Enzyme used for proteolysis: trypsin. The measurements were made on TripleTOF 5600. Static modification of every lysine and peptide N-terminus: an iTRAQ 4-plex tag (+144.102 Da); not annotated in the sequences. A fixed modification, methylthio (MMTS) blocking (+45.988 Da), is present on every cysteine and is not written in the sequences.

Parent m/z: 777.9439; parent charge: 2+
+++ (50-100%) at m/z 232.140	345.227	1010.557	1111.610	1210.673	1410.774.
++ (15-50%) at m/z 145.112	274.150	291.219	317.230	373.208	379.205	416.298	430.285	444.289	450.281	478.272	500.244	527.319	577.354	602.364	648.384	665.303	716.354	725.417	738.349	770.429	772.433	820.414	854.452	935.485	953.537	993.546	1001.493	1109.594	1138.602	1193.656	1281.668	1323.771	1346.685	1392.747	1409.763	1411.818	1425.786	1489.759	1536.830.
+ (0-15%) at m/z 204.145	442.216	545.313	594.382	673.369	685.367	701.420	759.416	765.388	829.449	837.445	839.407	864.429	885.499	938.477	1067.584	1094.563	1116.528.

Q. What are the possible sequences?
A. SIVTGVEMFRK, probability 0.99

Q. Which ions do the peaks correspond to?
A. 291.219 -> y1, 594.382 -> y3, 725.417 -> y4, 854.452 -> y5, 953.537 -> y6, 1010.557 -> y7, 1111.610 -> y8, 1210.673 -> y9, 1323.771 -> y10, 232.140 -> b1, 345.227 -> b2, 444.289 -> b3, 602.364 -> b5, 701.420 -> b6, 430.285 -> y2-17, 577.354 -> y3-17, 837.445 -> y5-17, 993.546 -> y7-17, 1094.563 -> y8-17, 1193.656 -> y9-17, 204.145 -> a1, 317.230 -> a2, 416.298 -> a3

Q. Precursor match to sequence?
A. The error is -7.1 ppm, given a calculated m/z of 777.9494.

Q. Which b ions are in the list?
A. b1, b2, b3, b5 and b6.